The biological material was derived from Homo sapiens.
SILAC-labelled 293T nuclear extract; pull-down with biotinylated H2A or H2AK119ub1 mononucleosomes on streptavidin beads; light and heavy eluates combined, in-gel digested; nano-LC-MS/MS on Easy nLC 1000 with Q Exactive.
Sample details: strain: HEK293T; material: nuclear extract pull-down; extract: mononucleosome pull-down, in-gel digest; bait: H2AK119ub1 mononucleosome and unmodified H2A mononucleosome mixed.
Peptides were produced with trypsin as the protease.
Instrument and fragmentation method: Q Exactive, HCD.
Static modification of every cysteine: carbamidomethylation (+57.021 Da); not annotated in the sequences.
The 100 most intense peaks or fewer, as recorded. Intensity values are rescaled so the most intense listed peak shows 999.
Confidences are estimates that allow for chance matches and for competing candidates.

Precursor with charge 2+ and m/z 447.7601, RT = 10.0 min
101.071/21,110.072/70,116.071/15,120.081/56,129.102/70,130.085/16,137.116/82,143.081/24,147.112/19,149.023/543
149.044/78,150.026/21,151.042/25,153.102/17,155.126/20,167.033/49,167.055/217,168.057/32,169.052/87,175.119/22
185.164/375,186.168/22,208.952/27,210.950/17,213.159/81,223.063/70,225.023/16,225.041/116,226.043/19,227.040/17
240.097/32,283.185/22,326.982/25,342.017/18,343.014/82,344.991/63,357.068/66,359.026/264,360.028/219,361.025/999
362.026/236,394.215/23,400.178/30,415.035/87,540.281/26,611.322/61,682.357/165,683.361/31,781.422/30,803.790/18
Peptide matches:
* LVAAEQQK(+8.01) (fairly confident)
Precursor error: -0.6 ppm
Bonds covered: 6 of 7
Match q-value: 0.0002
Order not shown by the fragments: E5-Q6
Fragment ions:
155.126: y1
283.185: y2
540.281: y4
611.322: y5
682.357: y6
781.422: y7
213.159: b2
137.116: y1-H2O
394.215: y3-NH3
185.164: a2
101.071: immonium Q
186.168: a2 iso1
683.361: y6 iso1